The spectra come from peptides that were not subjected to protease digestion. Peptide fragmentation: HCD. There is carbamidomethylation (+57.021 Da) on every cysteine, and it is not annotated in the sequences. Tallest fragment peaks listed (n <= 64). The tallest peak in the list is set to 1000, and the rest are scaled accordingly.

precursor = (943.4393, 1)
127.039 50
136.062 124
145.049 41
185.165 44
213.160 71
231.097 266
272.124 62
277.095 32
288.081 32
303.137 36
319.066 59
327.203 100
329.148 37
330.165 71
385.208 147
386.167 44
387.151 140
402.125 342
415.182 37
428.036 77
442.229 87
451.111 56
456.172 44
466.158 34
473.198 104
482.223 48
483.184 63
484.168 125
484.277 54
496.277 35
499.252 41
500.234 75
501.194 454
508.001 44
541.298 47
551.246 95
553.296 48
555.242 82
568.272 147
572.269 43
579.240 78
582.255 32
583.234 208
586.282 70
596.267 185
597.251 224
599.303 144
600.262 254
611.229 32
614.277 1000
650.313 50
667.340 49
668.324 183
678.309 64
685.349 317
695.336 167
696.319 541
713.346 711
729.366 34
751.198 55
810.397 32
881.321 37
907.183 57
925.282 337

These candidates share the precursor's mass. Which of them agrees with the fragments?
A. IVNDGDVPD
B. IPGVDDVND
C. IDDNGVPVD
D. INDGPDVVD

Choice A (IVNDGDVPD).

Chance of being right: 99%
Annotation: 614.277 b6 | 713.346 b7 | 696.319 b7-NH3 | 402.125 internal NDGD | 685.349 a7 | 231.097 y2 | 597.251 b6-NH3 | 596.267 b6-H2O | 695.336 b7-H2O | 387.151 internal DGDV | 327.203 b3 | 442.229 b4 | 213.160 b2 | 330.165 y3 | 586.282 a6 | 272.124 internal GDV | 482.223 b5-NH3 | 386.167 internal VNDG | 185.165 a2 | 499.252 b5 | 810.397 b8 | 288.081 internal DGD